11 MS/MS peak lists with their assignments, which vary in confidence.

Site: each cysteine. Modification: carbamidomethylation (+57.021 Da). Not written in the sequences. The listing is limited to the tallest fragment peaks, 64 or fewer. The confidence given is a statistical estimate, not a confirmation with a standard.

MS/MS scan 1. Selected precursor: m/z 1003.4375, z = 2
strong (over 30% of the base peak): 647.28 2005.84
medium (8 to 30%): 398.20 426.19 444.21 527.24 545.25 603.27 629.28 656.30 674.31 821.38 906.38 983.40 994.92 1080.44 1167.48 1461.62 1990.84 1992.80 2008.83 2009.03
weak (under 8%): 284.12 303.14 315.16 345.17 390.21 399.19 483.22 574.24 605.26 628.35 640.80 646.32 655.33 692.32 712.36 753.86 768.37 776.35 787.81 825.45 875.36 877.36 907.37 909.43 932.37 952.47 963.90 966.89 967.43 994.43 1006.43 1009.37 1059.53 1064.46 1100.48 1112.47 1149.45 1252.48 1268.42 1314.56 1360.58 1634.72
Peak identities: 390.21 = y4; 647.28 = y6 +PC; 906.38 = y8 +CV; 1080.44 = y10 +SS; 1167.48 = y11 +S; 1314.56 = y12 +F; 1461.62 = y13 +F; 444.21 = b5; 545.25 = b6 +T; 692.32 = b7 +F; 1100.48 = b11; 629.28 = y6-H2O; 1149.45 = y11-H2O; 284.12 = b3-H2O; 426.19 = b5-H2O; 527.24 = b6-H2O; 674.31 = b7-H2O; 821.38 = b8-H2O; 994.43 = precursor-H2O^2; 994.92 = precursor-NH3^2
Rank 1: ETAAATFFSSSCVPCADGK
Chance of being right: 90%
Mods: only the fixed ones
Explained intensity: 48%
Residues whose order the peaks leave open: E1-A5, C12-V13, P14-C15, A16-K19

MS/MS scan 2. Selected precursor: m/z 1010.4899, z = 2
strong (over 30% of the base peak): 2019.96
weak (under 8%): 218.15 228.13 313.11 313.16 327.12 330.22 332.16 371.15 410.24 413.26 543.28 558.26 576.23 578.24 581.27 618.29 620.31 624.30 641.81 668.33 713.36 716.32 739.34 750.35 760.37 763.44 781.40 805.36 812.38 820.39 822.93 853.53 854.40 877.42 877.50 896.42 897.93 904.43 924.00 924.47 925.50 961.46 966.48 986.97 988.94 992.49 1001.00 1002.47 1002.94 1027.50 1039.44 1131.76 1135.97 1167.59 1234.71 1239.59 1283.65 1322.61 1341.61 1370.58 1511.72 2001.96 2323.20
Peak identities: 218.15 = y2 +AK; 668.33 = y6; 854.40 = y8 +DA; 1239.59 = y12; 620.31 = y12^2; 739.34 = y14^2 +HT; 543.28 = b5; 781.40 = b7 +HT; 966.48 = b9 +NA; 820.39 = b16^2; 1322.61 = y13-H2O; 877.42 = b8-H2O; 2019.96 = precursor
Rank 1: VDQSLHTNASLDAASEYAK
Chance of being right: 90%
Mods: none
Explained intensity: 52%
Residues whose order the peaks leave open: V1-L5, H6-T7, N8-A9, S10-L11, D12-A13, A14-E16, A18-K19

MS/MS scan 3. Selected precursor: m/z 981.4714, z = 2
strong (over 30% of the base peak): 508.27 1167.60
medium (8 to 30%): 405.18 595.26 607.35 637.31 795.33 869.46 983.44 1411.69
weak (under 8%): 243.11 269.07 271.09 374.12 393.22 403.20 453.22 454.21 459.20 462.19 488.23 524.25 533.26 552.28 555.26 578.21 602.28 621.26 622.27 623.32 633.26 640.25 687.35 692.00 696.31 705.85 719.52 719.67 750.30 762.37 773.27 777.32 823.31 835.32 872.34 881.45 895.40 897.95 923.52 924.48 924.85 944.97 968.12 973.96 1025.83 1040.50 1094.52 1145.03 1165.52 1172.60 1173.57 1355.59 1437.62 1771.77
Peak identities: 508.27 = y4; 607.35 = y5 +V; 1167.60 = y10; 705.85 = y12^2 +NE; 405.18 = b4; 795.33 = b7 +FNE; 1355.59 = b12; 777.32 = b7-H2O; 835.32 = b8-NH3; 1437.62 = b13-NH3
Rank 1: AFADFNEGEINFVPTYK
Chance of being right: 90%
Mods: none
Explained intensity: 40%
Residues whose order the peaks leave open: A1-D4, N6-E7, G8-F12, P14-K17

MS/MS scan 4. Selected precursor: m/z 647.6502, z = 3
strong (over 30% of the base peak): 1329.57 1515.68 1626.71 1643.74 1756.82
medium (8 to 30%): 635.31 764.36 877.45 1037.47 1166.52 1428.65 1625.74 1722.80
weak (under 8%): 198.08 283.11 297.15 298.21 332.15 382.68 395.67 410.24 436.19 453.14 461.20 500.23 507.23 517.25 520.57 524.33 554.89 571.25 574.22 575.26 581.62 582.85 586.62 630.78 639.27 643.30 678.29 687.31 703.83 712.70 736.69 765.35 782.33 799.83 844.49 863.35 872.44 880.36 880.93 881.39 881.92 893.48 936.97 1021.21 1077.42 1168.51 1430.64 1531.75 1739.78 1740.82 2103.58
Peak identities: 436.19 = y3 +CEK; 635.31 = y5 +KA; 764.36 = y6 +E; 382.68 = y6^2; 877.45 = y7 +I; 1037.47 = y8 +C; 1166.52 = y9 +E; 1329.57 = y10 +Y; 1428.65 = y11 +V; 1515.68 = y12 +S; 1643.74 = y13 +Q; 1756.82 = y14 +L; 1625.74 = y13-H2O; 1626.71 = y13-NH3; 1739.78 = y14-NH3
Rank 1: AILQSVYECIEKACEK
Chance of being right: 99%
Mods: only the fixed ones
Explained intensity: 70%
Residues whose order the peaks leave open: A1-I2, K12-A13, C14-K16

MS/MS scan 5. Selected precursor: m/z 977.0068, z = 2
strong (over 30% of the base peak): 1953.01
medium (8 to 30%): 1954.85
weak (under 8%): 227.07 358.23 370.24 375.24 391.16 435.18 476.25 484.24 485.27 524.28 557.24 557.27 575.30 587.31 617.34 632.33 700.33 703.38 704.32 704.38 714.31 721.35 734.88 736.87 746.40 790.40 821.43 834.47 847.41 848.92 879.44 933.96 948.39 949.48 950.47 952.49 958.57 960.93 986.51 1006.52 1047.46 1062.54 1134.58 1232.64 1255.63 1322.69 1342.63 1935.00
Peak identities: 721.35 = y6; 949.48 = y8 +EV; 1062.54 = y9 +I; 734.88 = y13^2; 370.24 = b3 +KLQ; 485.27 = b4 +D; 632.33 = b5 +F; 703.38 = b6 +A; 790.40 = b7 +S; 1232.64 = b11; 704.32 = y6-NH3; 847.41 = y15-H2O^2; 986.51 = b9-H2O; 1953.01 = precursor
Rank 1: KLQDFASTIEVMEEGKK
Chance of being right: 90%
Mods: none
Explained intensity: 64%
Residues whose order the peaks leave open: K1-Q3, E10-V11, M12-K17

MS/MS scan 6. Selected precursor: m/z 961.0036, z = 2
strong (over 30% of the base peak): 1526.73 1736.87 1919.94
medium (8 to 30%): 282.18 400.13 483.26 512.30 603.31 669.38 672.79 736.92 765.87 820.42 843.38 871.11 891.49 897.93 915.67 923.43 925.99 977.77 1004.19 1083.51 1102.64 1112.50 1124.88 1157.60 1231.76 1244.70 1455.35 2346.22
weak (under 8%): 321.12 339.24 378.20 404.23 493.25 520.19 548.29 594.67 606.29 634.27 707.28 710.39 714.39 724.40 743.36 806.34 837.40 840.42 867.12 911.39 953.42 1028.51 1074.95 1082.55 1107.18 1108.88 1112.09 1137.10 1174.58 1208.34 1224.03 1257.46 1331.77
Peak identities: 378.20 = y4; 1526.73 = y14; 820.42 = y15^2 +L; 1736.87 = y16 +P; 282.18 = b3 +ALP
Rank 1: ALPLPMACTLTQFVSGSK
Chance of being right: 60%

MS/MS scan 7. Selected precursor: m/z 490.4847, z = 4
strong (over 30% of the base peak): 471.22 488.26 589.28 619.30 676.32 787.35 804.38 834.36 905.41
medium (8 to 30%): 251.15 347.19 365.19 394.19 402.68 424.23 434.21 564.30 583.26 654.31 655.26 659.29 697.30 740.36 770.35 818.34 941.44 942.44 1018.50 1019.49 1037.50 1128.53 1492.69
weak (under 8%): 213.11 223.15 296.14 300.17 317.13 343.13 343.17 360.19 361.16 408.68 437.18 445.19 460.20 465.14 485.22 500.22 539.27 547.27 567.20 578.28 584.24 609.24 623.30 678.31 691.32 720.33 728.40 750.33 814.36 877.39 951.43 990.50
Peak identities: 360.19 = y3 +ANR; 488.26 = y4 +Q; 619.30 = y5 +M; 676.32 = y6 +G; 804.38 = y7 +Q; 941.44 = y8 +H; 471.22 = y8^2; 251.15 = b2 +HL; 365.19 = b3 +N; 589.28 = b5 +SH; 720.33 = b6 +M; 834.36 = b7 +N; 905.41 = b8 +A; 1018.50 = b9 +L; 578.28 = b10^2 +H; 343.17 = y3-NH3; 659.29 = y6-NH3; 787.35 = y7-NH3; 394.19 = y7-NH3^2; 1037.50 = y9-NH3; 347.19 = b3-H2O; 434.21 = b4-H2O; 408.68 = b7-H2O^2; 990.50 = a9; 317.13 = internal MNA; 445.19 = internal QGMQ; 942.44 = y8 isotope
Rank 1: HLNSHMNALHQGMQANR
Chance of being right: 99%
Mods: none
Explained intensity: 70%
Residues whose order the peaks leave open: H1-L2, S4-H5, A15-R17

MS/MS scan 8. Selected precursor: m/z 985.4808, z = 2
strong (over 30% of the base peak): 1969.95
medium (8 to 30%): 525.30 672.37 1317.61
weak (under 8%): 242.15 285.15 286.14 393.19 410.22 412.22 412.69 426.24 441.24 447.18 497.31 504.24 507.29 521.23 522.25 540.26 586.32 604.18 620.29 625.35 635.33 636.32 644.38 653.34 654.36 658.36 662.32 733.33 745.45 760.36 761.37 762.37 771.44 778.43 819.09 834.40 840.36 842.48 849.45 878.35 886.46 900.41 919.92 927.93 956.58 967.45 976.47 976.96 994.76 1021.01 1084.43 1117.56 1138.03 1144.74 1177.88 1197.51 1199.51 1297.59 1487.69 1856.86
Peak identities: 834.40 = y6; 1317.61 = y11; 1856.86 = y16; 540.26 = b5; 653.34 = b6 +I; 919.92 = y16-H2O^2; 522.25 = b5-H2O; 635.33 = b6-H2O; 625.35 = a6; 976.47 = precursor-H2O^2; 976.96 = precursor-NH3^2; 1969.95 = precursor
Rank 1: IHGMTIPVDGDYFTFTR
Chance of being right: 90%
Mods: none
Explained intensity: 48%
Residues whose order the peaks leave open: H2-T5, P7-D11, Y12-R17

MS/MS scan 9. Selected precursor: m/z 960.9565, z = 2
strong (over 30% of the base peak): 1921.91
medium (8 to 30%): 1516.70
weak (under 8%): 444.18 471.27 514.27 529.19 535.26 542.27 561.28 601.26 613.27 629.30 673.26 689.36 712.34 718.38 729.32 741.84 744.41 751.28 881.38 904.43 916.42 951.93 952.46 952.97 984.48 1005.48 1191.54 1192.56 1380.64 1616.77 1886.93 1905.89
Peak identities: 744.41 = y6; 904.43 = y7 +C; 1005.48 = y8 +T; 1516.70 = y12; 542.27 = b5; 629.30 = b6 +S; 712.34 = b7-H2O; 514.27 = a5
Rank 1: GTFVHSTWTCPMEVLR
Chance of being right: 90%
Mods: only the fixed ones
Explained intensity: 18%
Residues whose order the peaks leave open: G1-V4, T7-W8, P11-R16

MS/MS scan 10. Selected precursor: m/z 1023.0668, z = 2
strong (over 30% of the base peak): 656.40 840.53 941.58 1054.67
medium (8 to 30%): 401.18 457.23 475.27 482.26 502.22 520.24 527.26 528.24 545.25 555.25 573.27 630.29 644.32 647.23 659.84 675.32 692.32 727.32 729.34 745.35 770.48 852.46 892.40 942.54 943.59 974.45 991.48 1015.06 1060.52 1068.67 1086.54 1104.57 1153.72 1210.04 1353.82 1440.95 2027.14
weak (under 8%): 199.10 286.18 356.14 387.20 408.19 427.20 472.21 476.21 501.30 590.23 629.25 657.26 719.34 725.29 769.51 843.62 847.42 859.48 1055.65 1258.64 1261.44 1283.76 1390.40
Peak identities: 656.40 = y6; 769.51 = y7 +L; 840.53 = y8 +A; 941.58 = y9 +T; 1054.67 = y10 +L; 1153.72 = y11 +V; 1353.82 = y13 +AE; 520.24 = b5; 692.32 = b7 +AT; 892.40 = b9 +AE; 991.48 = b10 +V; 1104.57 = b11 +L; 401.18 = b4-H2O; 502.22 = b5-H2O; 573.27 = b6-H2O; 745.35 = b8-H2O; 1086.54 = b11-H2O; 1258.64 = b13-H2O
Rank 1: EAFATATAEVLTALPSLAIR
Chance of being right: 90%
Mods: none
Explained intensity: 50%
Residues whose order the peaks leave open: E1-T5, A6-T7, A8-E9, P15-R20

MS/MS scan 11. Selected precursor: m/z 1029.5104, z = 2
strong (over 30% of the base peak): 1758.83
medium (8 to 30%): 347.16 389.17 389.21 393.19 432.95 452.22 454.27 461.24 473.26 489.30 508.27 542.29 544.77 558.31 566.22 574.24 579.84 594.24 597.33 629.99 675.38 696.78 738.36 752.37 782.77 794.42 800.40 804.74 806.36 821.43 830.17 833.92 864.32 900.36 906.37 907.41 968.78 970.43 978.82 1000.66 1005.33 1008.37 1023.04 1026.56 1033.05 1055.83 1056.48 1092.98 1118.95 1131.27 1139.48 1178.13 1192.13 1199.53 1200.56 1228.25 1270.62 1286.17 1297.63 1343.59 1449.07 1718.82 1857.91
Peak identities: 806.36 = y6; 1199.53 = y9 +TEY; 1758.83 = y14; 1857.91 = y15 +V; 542.29 = b5-H2O
Rank 1: LSVPYLSVTEYEIMEER
Chance of being right: 90%
Mods: none
Explained intensity: 17%
Residues whose order the peaks leave open: L1-S2, P4-V8, T9-Y11, E12-R17

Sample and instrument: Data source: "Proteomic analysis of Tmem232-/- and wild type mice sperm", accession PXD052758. The sample analysed here came from Mus musculus. Protease used: trypsin. Instrument | timsTOF Pro. Where isotope peaks gave a fragment's charge, it was converted to its singly charged m/z.